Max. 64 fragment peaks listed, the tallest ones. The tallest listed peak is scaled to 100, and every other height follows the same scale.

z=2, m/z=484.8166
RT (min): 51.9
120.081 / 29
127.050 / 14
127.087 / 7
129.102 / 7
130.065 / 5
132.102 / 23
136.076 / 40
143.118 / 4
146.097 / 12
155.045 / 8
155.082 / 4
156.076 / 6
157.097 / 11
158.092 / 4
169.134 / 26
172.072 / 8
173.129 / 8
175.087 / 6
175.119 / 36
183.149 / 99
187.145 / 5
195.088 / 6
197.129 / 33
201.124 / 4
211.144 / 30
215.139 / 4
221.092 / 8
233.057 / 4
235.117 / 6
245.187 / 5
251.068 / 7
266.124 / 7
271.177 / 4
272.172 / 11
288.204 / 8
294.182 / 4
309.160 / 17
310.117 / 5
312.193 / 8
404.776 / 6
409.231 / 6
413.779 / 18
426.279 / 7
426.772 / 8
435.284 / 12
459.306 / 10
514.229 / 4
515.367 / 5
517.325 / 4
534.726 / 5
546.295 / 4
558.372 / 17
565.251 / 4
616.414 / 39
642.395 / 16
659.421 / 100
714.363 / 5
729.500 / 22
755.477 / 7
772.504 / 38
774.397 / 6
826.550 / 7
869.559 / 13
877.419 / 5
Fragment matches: 175.12 y1; 288.20 y2; 459.31 y3; 558.37 y4; 659.42 y5; 772.50 y6; 869.56 y7; 435.28 y7 2+; 197.13 b2; 158.09 y1-NH3; 271.18 y2-NH3; 642.40 y5-NH3; 755.48 y6-NH3; 426.28 y7-H2O 2+; 426.77 y7-NH3 2+; 169.13 a2; 294.18 int(PIT-H2O); 312.19 int(PIT)
Leading candidate: VPITVK(carb)IR [good, 90%]
Formula: C44H81N13O11; Theoretical neutral mass: 967.6179 Da; Intensity explained: 39%; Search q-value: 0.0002; From protein: tRNA-dihydrouridine(47) synthase [NAD(P)(+)] (PTSG_02176, F2U1F6); Position in protein: 386-393; Protein's organism: Salpingoeca rosetta; Precursor neutral mass: 967.619 Da; Order not fixed by the main ion series: none

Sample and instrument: Protease used: trypsin.